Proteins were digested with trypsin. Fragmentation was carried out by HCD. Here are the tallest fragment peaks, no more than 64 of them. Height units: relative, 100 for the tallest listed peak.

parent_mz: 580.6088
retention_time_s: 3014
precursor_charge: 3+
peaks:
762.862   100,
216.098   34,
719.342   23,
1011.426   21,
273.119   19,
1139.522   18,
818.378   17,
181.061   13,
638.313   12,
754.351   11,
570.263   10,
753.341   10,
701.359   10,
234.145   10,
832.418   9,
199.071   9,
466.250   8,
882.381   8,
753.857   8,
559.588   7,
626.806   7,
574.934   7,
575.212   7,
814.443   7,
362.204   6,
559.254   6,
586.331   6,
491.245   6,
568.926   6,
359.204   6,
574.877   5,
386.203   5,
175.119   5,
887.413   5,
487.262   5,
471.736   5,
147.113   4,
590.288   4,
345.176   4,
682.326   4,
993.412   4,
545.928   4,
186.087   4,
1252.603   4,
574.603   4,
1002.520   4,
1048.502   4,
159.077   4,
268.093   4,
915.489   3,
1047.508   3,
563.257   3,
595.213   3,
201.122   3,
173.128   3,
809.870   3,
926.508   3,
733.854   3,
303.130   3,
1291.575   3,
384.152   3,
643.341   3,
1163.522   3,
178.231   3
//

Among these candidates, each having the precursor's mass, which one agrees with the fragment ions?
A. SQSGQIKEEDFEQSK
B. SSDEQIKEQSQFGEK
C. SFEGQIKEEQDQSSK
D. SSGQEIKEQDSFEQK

Option A: SQSGQIKEEDFEQSK.

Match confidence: 99%
Annotation: y1+ (147.113), int GQ (186.087), b2-NH3+ (199.071), b2+ (216.098), y2+ (234.145), int QSG (273.119), b3+ (303.130), y3-NH3+ (345.176), y3+ (362.204), int SGQI (386.203), y4+ (491.245), y9++ (570.263), p-H2O+++ (574.603), p-NH3+++ (574.934), y10++ (626.806), y5+ (638.313), y11-NH3++ (682.326), y12++ (719.342), y6+ (753.341), y13-H2O++ (753.857), y13-NH3++ (754.351), y13++ (762.862), y14-NH3++ (818.378), y7+ (882.381), y8-H2O+ (993.412), y8+ (1011.426), y9+ (1139.522), y10+ (1252.603)